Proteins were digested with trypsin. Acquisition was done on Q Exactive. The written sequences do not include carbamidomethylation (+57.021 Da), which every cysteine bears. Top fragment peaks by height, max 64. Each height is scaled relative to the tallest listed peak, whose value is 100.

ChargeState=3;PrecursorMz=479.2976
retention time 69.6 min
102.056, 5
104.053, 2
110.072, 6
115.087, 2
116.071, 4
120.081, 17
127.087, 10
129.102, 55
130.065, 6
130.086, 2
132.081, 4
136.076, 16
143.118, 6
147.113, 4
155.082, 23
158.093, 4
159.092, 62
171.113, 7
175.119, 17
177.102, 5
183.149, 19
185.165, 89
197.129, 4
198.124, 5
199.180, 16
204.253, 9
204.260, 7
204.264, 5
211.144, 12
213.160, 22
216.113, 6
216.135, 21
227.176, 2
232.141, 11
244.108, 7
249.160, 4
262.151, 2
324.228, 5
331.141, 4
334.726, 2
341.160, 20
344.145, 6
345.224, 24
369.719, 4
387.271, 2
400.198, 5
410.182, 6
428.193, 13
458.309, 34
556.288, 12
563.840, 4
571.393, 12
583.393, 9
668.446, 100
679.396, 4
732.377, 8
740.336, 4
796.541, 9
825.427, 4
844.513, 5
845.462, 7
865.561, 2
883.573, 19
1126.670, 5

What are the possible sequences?
LVPGWSKPIIIGR
Match confidence: high

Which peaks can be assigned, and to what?
127.087 internal PG-CO
143.118 internal IG-CO
155.082 internal PG
158.093 y1-NH3
159.092 imm. W
171.113 internal IG
175.119 y1
183.149 internal PI-CO
185.165 a2
197.129 internal VP
198.124 internal SK-H2O
199.180 internal II-CO
211.144 internal PI
213.160 b2
216.113 internal GW-CO
216.135 internal SK
227.176 internal II
232.141 y2
244.108 internal GW
324.228 internal PII
331.141 internal GWS
334.726 y6++
341.160 internal PGW
345.224 y3
428.193 internal PGWS
458.309 y4
556.288 internal PGWSK
563.840 y10++
571.393 y5
668.446 y6
796.541 y7
865.561 y8-H2O
883.573 y8
1126.670 y10

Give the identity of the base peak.
Identity of m/z 668.446: y6 - the last 6 residues (PIIIGR), charge 1+.

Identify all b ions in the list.
b2.